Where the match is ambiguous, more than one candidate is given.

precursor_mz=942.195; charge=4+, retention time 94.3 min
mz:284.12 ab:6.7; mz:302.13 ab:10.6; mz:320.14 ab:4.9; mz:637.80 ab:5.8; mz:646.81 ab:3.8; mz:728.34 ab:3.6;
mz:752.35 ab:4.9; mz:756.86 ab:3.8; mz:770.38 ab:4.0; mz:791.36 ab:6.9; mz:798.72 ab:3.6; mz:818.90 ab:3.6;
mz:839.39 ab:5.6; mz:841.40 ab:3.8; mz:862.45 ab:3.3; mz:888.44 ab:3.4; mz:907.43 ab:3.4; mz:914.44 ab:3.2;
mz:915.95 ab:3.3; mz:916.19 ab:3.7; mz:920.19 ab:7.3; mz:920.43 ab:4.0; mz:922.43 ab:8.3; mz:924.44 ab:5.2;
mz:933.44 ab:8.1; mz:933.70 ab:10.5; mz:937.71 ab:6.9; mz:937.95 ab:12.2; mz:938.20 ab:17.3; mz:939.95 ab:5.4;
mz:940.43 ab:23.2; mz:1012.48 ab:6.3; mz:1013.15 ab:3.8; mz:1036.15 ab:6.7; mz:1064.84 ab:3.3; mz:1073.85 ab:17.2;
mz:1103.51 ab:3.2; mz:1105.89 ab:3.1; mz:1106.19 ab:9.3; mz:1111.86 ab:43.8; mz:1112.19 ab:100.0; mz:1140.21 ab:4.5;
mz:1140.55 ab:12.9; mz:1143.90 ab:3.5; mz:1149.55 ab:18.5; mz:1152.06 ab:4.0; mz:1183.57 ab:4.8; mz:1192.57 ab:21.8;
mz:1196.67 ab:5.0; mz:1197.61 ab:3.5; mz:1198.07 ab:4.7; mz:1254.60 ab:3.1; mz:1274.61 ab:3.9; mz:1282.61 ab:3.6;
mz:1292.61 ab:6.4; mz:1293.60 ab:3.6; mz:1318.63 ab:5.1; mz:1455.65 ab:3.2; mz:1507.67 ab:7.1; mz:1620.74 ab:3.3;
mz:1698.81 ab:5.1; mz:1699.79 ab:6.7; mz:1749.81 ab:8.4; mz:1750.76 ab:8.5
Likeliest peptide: LSLEGDHSTPPSAYGSVKPYTNFDAERDALNIETA (90%)
Chemical formula: C164H249N43O59
Theoretical neutral mass: 3764.7806 Da
Matched intensity: 65%
Bonds covered: 14 of 34
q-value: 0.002
Residues whose order the peaks leave open: L1-H7, P10-A13, S16-V17, K18-D24, A25-D28, T34-A35
Fragment annotation:
mz:284.12 ab:6.7 (none); mz:302.13 ab:10.6 (y3-H2O); mz:320.14 ab:4.9 (y3); mz:637.80 ab:5.8 (b13-H2O(2+)); mz:646.81 ab:3.8 (b13(2+)); mz:728.34 ab:3.6 (b14(2+));
mz:752.35 ab:4.9 (b7); mz:756.86 ab:3.8 (b15(2+)); mz:770.38 ab:4.0 (none); mz:791.36 ab:6.9 (b16-H2O(2+)); mz:798.72 ab:3.6 (none); mz:818.90 ab:3.6 (none);
mz:839.39 ab:5.6 (b8); mz:841.40 ab:3.8 (none); mz:862.45 ab:3.3 (none); mz:888.44 ab:3.4 (none); mz:907.43 ab:3.4 (none); mz:914.44 ab:3.2 (none);
mz:915.95 ab:3.3 (none); mz:916.19 ab:3.7 (none); mz:920.19 ab:7.3 (none); mz:920.43 ab:4.0 (none); mz:922.43 ab:8.3 (b9-H2O); mz:924.44 ab:5.2 (none);
mz:933.44 ab:8.1 (none); mz:933.70 ab:10.5 (none); mz:937.71 ab:6.9 (prec-H2O(4+)); mz:937.95 ab:12.2 (prec-NH3(4+)); mz:938.20 ab:17.3 (prec-NH3(4+) M+1); mz:939.95 ab:5.4 (none);
mz:940.43 ab:23.2 (b9); mz:1012.48 ab:6.3 (b28(3+)); mz:1013.15 ab:3.8 (none); mz:1036.15 ab:6.7 (b29(3+)); mz:1064.84 ab:3.3 (none); mz:1073.85 ab:17.2 (b30(3+));
mz:1103.51 ab:3.2 (none); mz:1105.89 ab:3.1 (none); mz:1106.19 ab:9.3 (none); mz:1111.86 ab:43.8 (b31(3+)); mz:1112.19 ab:100.0 (b31(3+) M+1); mz:1140.21 ab:4.5 (none);
mz:1140.55 ab:12.9 (none); mz:1143.90 ab:3.5 (none); mz:1149.55 ab:18.5 (b32(3+)); mz:1152.06 ab:4.0 (none); mz:1183.57 ab:4.8 (none); mz:1192.57 ab:21.8 (b33(3+));
mz:1196.67 ab:5.0 (none); mz:1197.61 ab:3.5 (none); mz:1198.07 ab:4.7 (none); mz:1254.60 ab:3.1 (none); mz:1274.61 ab:3.9 (b13-H2O); mz:1282.61 ab:3.6 (b24(2+));
mz:1292.61 ab:6.4 (b13); mz:1293.60 ab:3.6 (none); mz:1318.63 ab:5.1 (none); mz:1455.65 ab:3.2 (b14); mz:1507.67 ab:7.1 (none); mz:1620.74 ab:3.3 (none);
mz:1698.81 ab:5.1 (b17); mz:1699.79 ab:6.7 (none); mz:1749.81 ab:8.4 (none); mz:1750.76 ab:8.5 (none)

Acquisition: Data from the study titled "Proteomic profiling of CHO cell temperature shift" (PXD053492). Sample source (organism): Cricetulus griseus. The proteins had been digested by trypsin. Tandem mass spectra were obtained on Orbitrap Eclipse by means of HCD fragmentation.